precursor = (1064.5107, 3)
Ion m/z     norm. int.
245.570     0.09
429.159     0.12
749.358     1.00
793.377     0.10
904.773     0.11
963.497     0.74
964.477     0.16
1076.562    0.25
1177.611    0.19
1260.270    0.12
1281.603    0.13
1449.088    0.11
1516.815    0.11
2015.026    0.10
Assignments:
  749.358 y6
  1076.562 y9
  1177.611 y10
  1281.603 b11
  429.159 int PDTD
Best hit: LM[Oxidation]DIDQEHLGIPDTDYAATITLPSNEFR (60%)

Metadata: The sample was obtained from Verticillium dahliae JR2. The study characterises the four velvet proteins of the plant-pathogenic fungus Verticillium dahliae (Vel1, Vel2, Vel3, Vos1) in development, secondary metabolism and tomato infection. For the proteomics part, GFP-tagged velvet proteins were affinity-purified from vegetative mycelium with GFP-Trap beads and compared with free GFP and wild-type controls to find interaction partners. Experimental condition: strain: JR2; material: mycelium; medium: potato dextrose medium; time: 72 h growth; extract: GFP-Trap affinity pull-down. Proteins were subjected to digestion with trypsin. Which instrument? Q Exactive HF. Multiply charged fragments may be listed at their singly charged m/z, since the data were charge-deconvoluted.